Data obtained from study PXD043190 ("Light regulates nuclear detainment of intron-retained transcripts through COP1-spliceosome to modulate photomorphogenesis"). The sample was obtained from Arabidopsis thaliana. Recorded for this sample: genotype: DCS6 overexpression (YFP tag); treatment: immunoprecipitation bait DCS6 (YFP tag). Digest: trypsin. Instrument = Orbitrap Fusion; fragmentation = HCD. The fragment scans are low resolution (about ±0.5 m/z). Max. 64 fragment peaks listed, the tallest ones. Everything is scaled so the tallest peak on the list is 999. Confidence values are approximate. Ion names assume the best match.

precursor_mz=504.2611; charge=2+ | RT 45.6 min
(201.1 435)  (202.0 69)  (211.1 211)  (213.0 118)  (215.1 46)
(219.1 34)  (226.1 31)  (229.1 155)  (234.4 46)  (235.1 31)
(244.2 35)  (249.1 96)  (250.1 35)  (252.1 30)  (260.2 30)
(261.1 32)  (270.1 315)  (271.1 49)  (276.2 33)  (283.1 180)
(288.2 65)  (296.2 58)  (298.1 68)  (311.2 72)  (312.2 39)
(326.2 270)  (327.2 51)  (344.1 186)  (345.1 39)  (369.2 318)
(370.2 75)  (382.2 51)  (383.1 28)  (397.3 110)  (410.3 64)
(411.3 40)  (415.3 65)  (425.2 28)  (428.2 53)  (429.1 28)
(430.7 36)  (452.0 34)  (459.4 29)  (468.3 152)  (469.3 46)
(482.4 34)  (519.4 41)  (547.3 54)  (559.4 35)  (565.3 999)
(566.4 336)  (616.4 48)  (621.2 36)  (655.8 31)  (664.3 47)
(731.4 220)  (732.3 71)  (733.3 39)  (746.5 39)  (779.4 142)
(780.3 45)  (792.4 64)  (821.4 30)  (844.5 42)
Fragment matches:
ion	m/z
y2	213.0
y3	270.1
y4	369.2
y5	468.3
y6	565.3
y6^2	283.1
y7	664.3
y8	779.4
b2	229.1
b3	344.1
y3-H2O	252.1
b2-H2O	211.1
b3-H2O	326.2
b4-H2O	425.2
b6-H2O	621.2
a2	201.1
a4	415.3
y4 13C	370.2
y5 13C	469.3
y6 13C	566.4
y8 13C	780.3
Call: EVDVPVVGGH [almost certain, 99%]
Modified residues: none
Chemical formula: C44H70N12O15
Theoretical neutral mass: 1006.5084 Da
Matched intensity: 66%
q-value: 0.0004
Precursor neutral mass: 1006.508 Da
Termini: one end was not made by the enzyme
Order taken from the database: E1-V2, G9-H10